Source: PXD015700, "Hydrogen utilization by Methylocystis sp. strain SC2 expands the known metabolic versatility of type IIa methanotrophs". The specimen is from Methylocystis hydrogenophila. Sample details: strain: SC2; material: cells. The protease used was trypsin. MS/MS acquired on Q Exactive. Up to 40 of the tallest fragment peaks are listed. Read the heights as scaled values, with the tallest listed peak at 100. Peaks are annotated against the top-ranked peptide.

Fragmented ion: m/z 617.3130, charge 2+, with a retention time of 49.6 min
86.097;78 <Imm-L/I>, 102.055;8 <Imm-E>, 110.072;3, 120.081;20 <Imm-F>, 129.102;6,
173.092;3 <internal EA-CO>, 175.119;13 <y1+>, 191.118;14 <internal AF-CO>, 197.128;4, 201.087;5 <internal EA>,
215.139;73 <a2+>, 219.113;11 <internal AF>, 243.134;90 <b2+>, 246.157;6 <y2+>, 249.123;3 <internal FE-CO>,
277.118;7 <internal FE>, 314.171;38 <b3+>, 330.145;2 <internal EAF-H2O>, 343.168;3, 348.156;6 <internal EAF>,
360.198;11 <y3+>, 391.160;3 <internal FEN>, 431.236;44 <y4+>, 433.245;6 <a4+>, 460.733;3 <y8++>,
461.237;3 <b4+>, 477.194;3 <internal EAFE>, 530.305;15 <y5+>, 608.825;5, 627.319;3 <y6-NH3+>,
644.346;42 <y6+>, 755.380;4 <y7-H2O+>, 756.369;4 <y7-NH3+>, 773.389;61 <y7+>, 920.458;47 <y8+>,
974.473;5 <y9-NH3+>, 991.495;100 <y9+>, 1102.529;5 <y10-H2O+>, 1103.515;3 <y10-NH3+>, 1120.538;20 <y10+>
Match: IEAFENVANAR (firm, 99%)
Modified residues: none
Mass error: -2.8 ppm
Matched intensity: 97%
Bond coverage: 10 of 10